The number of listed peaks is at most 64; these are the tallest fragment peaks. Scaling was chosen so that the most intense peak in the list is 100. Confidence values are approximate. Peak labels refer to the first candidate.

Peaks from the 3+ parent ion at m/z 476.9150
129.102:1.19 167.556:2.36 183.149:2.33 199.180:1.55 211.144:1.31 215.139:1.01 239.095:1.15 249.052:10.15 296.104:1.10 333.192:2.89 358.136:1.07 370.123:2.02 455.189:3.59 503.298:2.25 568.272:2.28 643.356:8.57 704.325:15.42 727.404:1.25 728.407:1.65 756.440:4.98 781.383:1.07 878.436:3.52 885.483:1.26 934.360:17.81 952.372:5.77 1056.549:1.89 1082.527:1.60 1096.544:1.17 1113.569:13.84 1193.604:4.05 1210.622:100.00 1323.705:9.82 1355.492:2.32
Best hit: no peptide assigned
Precursor neutral mass: 1427.723 Da

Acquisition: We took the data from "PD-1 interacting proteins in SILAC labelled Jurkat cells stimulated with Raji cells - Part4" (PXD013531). Sample origin: Homo sapiens. The study identifies proteins that interact with PD-1 in Jurkat T cells expressing Twin-Strep-tagged PD-1 after contact with SILAC heavy-labelled Raji B cells, expressing or lacking PD-L1, that present the superantigen SEE. Cells were analysed before stimulation and after 2 min of stimulation, in three independent replicates. Recorded for this sample: strain: Jurkat T cells with heavy-labelled Raji B cells; material: PD-1-OST affinity-purified complexes from cell lysate; extract: Strep-Tactin affinity purification. Proteolytic enzyme: trypsin. Instrument: Orbitrap Fusion Lumos. These are deconvoluted peaks, so an ion of higher charge, the precursor included, can appear at its 1+ m/z.